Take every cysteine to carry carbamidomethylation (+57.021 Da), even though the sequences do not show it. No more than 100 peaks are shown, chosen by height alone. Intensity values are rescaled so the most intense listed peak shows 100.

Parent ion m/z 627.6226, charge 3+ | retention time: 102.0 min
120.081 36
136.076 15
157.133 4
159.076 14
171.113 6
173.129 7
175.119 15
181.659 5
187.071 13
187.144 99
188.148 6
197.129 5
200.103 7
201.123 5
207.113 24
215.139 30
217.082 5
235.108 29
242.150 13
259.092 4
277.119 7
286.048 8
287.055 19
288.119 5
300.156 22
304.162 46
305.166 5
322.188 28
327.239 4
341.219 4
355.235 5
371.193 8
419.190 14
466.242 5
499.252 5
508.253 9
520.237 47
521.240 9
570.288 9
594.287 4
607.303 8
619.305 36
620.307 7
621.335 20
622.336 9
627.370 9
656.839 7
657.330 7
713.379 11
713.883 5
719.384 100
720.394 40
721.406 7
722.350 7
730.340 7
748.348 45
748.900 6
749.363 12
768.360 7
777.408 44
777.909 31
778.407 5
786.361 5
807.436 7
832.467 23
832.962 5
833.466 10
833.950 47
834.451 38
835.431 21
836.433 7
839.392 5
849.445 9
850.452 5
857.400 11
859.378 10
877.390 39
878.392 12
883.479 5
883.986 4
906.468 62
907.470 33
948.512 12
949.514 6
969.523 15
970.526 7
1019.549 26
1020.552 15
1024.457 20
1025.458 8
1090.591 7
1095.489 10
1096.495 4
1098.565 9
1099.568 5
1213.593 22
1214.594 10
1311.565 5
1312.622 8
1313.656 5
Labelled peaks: y1 175.119 | y2 304.162 | y3 419.190 | y4 520.237 | y5 619.305 | y6 748.348 | y7 877.390 | y8 1024.457 | y9 1095.489 | y11 1311.565 | b2 187.071 | b3 300.156 | b4 371.193 | b5 499.252 | b6 570.288 | b8 786.361 | b9 857.400 | y6-18 730.340 | y7-18 859.378 | b8-18 768.360 | b9-18 839.392 | a2 159.076 | internal-ASE 288.119 | F immonium 120.081 | y2 13C 305.166 | y4 13C 521.240 | y5 13C 620.307 | y7 13C 878.392 | y8 13C 1025.458 | y9 13C 1096.495
Possible sequences:
1. DALAQASEAFEEVTDER: confident
Monoisotopic mass: 1879.8436 Da
Mass error: +1.3 ppm
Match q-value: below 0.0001
Protein match: Possible nitrogen fixation related protein (Rv1465, O53156)
Residues: 141-157
Taxon: Mycobacterium tuberculosis
Observed mass: 1879.846 Da
Probable co-eluting peptide: YAIGEVLADFR (2+), giving b2 235.108 | y2 322.188 | y4 508.253 | y5 621.335 | y7 849.445 | y8 906.468 | y9 1019.549 | y10 1090.591

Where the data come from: The sample analysed here came from Mycobacterium tuberculosis H37Rv. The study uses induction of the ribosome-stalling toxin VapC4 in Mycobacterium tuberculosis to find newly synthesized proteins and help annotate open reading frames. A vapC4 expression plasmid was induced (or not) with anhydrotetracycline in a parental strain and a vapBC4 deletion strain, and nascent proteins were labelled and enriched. Digestion of the proteins employed trypsin. Acquisition was done on Orbitrap Eclipse.